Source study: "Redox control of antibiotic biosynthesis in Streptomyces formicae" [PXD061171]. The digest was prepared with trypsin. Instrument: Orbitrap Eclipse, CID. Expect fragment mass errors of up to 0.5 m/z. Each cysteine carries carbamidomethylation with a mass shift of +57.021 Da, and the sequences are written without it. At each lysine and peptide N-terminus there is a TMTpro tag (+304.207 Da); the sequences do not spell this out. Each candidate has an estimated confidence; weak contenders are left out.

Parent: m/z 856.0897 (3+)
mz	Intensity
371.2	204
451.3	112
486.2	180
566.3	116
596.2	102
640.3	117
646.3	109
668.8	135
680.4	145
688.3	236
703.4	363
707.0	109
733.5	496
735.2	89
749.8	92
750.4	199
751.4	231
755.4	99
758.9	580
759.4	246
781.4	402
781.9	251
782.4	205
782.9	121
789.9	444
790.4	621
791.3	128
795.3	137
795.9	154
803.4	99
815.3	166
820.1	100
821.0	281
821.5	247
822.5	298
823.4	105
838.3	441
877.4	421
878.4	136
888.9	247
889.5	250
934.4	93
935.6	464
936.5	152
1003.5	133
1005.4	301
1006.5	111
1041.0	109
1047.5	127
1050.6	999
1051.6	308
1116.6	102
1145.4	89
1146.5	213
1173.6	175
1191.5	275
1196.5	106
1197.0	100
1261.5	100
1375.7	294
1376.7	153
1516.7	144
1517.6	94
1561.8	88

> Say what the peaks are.
371.2 (y3 +PVR), 486.2 (y4 +D), 646.3 (y5 +C), 703.4 (y6 +G), 790.4 (y7 +S), 877.4 (y8 +S), 1005.4 (y9 +Q), 1191.5 (y10 +W), 596.2 (y10^2+), 1516.7 (y13 +PDL), 758.9 (y13^2+), 680.4 (b3 +DLF), 751.4 (b4 +A), 822.5 (b5 +A), 935.6 (b6 +L), 1050.6 (b7 +D), 1375.7 (b10 +PDL), 688.3 (b10^2+), 1561.8 (b11 +W), 781.4 (b11^2+), 889.5 (b13^2+ +QS), 1041.0 (b16^2+ +SGC), 1196.5 (b19^2+ +DPV), 1173.6 (y10-H2O), 749.8 (y13-H2O^2+), 733.5 (b4-H2O), 791.3 (y7 M+1), 823.4 (b5 M+1), 878.4 (y8 M+1), 936.5 (b6 M+1), 1006.5 (y9 M+1), 1051.6 (b7 M+1), 1376.7 (b10 M+1), 1517.6 (y13 M+1)

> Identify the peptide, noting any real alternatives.
DLFAALDPDLWQSSGCDPVR
Assignment confidence: firm, 99%

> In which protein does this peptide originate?
glycogen phosphorylase (KY5_5584, A0A291QG66), residues 37 to 56.

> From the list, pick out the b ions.
b3, b4, b5, b6, b7, b10, b11, b13, b16 and b19.

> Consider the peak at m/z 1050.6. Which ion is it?
The signal at m/z 1050.6 is annotated b7: the first 7 residues (DLFAALD), charge 1+.